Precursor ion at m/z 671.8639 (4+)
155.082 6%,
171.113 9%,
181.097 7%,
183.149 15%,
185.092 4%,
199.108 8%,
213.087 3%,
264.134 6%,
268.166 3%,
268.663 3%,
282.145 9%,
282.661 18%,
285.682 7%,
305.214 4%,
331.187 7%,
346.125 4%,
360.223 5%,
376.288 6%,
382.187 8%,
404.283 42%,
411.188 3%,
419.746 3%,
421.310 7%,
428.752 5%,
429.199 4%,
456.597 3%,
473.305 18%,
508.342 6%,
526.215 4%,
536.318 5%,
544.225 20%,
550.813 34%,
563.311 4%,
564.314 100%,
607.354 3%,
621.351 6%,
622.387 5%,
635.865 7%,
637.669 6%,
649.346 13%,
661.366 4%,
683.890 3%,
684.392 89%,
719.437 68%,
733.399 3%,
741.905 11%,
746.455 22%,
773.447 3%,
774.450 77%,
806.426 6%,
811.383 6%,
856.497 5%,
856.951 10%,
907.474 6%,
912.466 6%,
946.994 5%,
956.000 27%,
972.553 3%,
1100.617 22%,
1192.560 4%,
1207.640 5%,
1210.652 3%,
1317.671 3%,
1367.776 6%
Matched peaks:
- 508.342: y2 +GK[TMTpro]
- 622.387: y3 +N
- 719.437: y4 +P
- 360.223: y4(2+)
- 856.497: y5 +H
- 428.752: y5(2+)
- 1100.617: y7 +PF
- 550.813: y7(2+)
- 607.354: y8(2+) +L
- 635.865: y9(2+) +G
- 1367.776: y10 +P
- 684.392: y10(2+)
- 456.597: y10(3+)
- 741.905: y11(2+) +D
- 806.426: y12(2+) +E
- 856.951: y13(2+) +T
- 907.474: y14(2+) +T
- 956.000: y15(2+) +P
- 637.669: y15(3+)
- 404.283: b1 +[TMTpro]-V
- 564.314: b2 +C[Carbamidomethyl]
- 661.366: b3 +P
- 774.450: b4 +L
- 972.553: b6 +PT
- 1317.671: b9 +TED
- 733.399: y11-NH3(2+)
- 946.994: y15-H2O(2+)
- 376.288: a1
- 536.318: a2
- 746.455: a4
- 155.082: int. PG
- 171.113: int. GL
- 181.097: int. PT-H2O
- 185.092: int. DP-CO
- 199.108: int. PT
- 213.087: int. DP
- 268.166: int. PGL
- 346.125: int. TED
- 382.187: int. PFH
- 429.199: int. PTTE
- 544.225: int. PTTED
- 649.346: int. PGLPFH
- 305.214: intact tag
Assignment: [TMTpro]-VC[Carbamidomethyl]PLPTTEDPGLPFHPNGK[TMTpro] [99%]
Modifications: a TMTpro tag on the N-terminus, carbamidomethylation on C2 and a TMTpro tag on K19
Calculated mass: 2683.4289 Da
Cleavages seen: 16 of 18
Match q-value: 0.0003
Source protein: LanC-like protein 2 (Lancl2, Q9JJK2)
Location: 50-68
Species: Mus musculus
Observed mass: 2683.426 Da
Order not shown by the fragments: P13-F14, G18-K19

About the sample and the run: Organism: Mus musculus. Experimental condition: extract: streptavidin-enriched biotinylated proteins; fraction: fraction 7. Proteins were digested with trypsin. The data were collected using HCD fragmentation.